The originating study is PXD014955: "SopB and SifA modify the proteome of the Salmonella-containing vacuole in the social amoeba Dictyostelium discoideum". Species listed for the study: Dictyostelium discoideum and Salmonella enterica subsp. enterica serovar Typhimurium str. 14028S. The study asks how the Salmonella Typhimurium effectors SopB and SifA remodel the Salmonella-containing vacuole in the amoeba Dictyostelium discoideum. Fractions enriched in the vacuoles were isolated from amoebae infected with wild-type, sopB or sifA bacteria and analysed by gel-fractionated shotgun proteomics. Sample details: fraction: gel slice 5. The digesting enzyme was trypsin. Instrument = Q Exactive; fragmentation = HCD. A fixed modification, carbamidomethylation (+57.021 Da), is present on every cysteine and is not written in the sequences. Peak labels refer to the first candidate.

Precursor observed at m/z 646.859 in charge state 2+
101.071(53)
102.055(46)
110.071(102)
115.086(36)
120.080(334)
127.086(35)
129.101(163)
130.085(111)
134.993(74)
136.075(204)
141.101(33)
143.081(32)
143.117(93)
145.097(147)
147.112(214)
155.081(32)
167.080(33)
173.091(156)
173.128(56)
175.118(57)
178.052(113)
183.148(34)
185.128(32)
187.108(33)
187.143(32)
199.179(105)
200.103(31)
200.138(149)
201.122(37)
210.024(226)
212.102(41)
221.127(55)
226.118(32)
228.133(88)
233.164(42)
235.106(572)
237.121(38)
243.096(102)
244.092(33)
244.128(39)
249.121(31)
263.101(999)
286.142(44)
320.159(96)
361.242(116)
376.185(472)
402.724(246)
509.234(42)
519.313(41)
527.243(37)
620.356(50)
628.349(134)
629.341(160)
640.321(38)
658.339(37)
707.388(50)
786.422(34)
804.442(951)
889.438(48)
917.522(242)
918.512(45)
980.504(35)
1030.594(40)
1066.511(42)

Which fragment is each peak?
m/z 147.112: y1
m/z 361.242: y3
m/z 519.313: y5
m/z 620.356: y6
m/z 707.388: y7
m/z 804.442: y8
m/z 402.724: y8++
m/z 917.522: y9
m/z 263.101: b2
m/z 376.185: b3
m/z 129.101: y1-H2O
m/z 130.085: y1-NH3
m/z 786.422: y8-H2O
m/z 235.106: a2
m/z 145.097: int(AT-CO)
m/z 155.081: int(AT-H2O)
m/z 173.091: int(AT)
m/z 120.080: imm(F)

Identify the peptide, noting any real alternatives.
{"DFILPSTSATLK": "secure"}

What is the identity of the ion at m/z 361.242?
The identity of the m/z 361.242 peak is y3: the last 3 residues (TLK), charge 1+.

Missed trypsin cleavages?
No missed cleavages.

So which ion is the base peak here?
m/z 263.101 corresponds to b2, i.e. the first 2 residues (DF), charge 1+.

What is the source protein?
FNIP repeat-containing protein (DDB_G0280443, Q54VD2, Dictyostelium discoideum), residues 363 to 374.